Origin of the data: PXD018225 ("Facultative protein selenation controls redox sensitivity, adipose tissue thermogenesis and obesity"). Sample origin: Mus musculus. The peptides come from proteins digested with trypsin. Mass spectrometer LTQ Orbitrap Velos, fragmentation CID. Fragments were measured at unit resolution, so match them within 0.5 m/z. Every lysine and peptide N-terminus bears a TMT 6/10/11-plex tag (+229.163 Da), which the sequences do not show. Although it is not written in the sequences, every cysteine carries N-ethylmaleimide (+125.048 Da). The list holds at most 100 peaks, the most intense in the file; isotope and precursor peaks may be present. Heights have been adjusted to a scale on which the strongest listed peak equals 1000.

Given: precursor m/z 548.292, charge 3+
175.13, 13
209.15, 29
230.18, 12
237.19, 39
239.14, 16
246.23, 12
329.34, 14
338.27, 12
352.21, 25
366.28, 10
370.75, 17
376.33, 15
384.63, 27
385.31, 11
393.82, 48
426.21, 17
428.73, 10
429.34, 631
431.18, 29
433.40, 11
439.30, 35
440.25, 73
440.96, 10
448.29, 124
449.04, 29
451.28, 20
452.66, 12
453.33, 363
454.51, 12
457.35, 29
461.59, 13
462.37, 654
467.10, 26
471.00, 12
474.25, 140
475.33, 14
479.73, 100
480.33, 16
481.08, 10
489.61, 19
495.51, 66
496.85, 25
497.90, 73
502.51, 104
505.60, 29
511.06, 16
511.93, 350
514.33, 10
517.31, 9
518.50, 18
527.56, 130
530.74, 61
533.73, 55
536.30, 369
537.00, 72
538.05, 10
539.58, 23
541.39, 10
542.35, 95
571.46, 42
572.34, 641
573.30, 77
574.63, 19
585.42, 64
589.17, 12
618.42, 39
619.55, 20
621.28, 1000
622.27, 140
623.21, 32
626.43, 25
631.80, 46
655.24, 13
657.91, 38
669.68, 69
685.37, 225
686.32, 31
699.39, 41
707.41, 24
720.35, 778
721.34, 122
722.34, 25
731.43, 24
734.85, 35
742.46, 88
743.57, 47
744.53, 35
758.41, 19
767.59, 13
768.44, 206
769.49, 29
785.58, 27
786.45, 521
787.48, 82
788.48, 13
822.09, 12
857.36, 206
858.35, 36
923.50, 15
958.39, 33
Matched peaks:
474.25: y3+ +CAR
621.28: y4+ +F
720.35: y5+ +V
857.36: y6+ +H
958.39: y7+ +T
479.73: y7++
536.30: y8++ +L
657.91: y11++ +GAD
457.35: b3+ +VGA
572.34: b4+ +D
685.37: b5+ +L
786.45: b6+ +T
393.82: b6++
462.37: b7++ +H
511.93: b8++ +V
699.39: b10++ +FC
734.85: b11++ +A
439.30: b3-H2O+
768.44: b6-H2O+
453.33: b7-H2O++
429.34: a3+ or y6++
542.35: precursor-H2O+++
475.33: y3+ iso1
573.30: b4+ iso1
622.27: y4+ iso1
686.32: b5+ iso1
721.34: y5+ iso1
769.49: b6-H2O+ iso1
787.48: b6+ iso1
858.35: y6+ iso1
ID: VGADLTHVFCAR
Probability correct: 99%
Mods: only the fixed ones
Protein: ATP-dependent (S)-NAD(P)H-hydrate dehydratase (Naxd, Q9CZ42)
Location: 95-106
Precursor neutral mass: 1641.854 Da
Order taken from the database: G2-A3